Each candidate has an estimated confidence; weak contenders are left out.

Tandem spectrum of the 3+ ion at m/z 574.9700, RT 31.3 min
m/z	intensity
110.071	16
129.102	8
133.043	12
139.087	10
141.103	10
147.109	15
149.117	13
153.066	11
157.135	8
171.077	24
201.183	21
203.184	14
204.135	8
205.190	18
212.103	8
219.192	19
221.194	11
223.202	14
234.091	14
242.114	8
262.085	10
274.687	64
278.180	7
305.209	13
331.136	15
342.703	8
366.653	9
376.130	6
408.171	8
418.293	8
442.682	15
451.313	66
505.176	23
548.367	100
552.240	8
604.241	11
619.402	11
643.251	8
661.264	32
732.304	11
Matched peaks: a_1 (133.043); a_2 (234.091); b_2 (262.085); y_2(2+) (274.687); b_4 (376.130); y_1 (451.313); b_5 (505.176); y_2 (548.367); b_6 (604.241); y_3 (619.402); b_7-H2O (643.251); b_7 (661.264); b_8 (732.304)
Peptide matches:
  C[+57.0215]TGGEVGATSALAPK[+304.2054] (secure, 99%)
Molecular formula: C65[13C]7H123N20[15N]O25S | Explained intensity: 53% | Neutral mass: 1721.888 Da

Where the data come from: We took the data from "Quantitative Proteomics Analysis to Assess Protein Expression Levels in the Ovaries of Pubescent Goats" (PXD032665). The sample comes from Capra hircus. The proteins underwent trypsin digestion. Mass spectrometer: Q Exactive HF.